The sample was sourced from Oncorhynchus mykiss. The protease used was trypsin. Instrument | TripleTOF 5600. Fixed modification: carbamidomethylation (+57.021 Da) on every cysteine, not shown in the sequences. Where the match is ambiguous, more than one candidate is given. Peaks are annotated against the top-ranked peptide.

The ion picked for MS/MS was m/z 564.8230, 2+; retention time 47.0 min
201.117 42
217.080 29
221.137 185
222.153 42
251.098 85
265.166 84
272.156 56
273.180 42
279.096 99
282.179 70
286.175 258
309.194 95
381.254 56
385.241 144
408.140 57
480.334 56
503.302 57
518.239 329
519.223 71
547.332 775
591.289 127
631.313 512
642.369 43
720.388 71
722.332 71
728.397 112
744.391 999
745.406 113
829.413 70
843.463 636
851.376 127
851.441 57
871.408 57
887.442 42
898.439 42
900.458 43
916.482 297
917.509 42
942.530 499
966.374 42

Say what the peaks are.
518.239 -> y_4 | 631.313 -> y_5 | 744.391 -> y_6 | 843.463 -> y_7 | 942.530 -> y_8 | 286.175 -> b_3 | 385.241 -> b_4

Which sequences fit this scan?
SVVVLLNNDR [confident, 99%]